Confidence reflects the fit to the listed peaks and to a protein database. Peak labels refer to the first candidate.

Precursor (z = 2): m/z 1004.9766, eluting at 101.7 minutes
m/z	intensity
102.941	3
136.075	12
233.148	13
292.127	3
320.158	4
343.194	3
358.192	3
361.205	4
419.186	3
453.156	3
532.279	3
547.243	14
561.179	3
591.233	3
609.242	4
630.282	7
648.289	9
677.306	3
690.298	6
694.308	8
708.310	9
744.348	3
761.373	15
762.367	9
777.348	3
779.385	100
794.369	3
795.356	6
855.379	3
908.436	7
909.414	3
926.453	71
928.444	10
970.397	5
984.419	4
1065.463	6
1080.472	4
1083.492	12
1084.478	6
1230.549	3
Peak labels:
233.148,y2 +TL
361.205,y3 +Q
779.385,y7
926.453,y8 +F
320.158,b3 +GVY
609.242,b6 +SSD
708.310,b7 +V
855.379,b8 +F
970.397,b9 +D
1083.492,b10 +I
1230.549,b11 +F
343.194,y3-H2O
761.373,y7-H2O
762.367,y7-NH3
908.436,y8-H2O
909.414,y8-NH3
591.233,b6-H2O
690.298,b7-H2O
1065.463,b10-H2O
292.127,int(YQ)
419.186,int(PGTY)
453.156,int(YSSD)
547.243,int(PGTYQ)
648.289,int(PGTYQT)
136.075,immonium Y
Peptide matches:
  GVYSSDVFDIFPGTYQTL: 99%
Modified residues: none | Share of listed intensity explained: 83% | Bonds covered: 9 of 17 | Organism: Homo sapiens | Measured neutral mass: 2007.939 Da | Stretches of unproven order: G1-Y3, S4-D6, P12-Y15, T17-L18

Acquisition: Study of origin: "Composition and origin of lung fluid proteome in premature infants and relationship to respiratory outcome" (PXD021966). The analysed material came from Homo sapiens. Experimental condition: material: tracheal aspirate; clinical group: intubated premature infant with lung injury. The proteins underwent trypsin digestion. How were the spectra acquired? On Q Exactive, using HCD.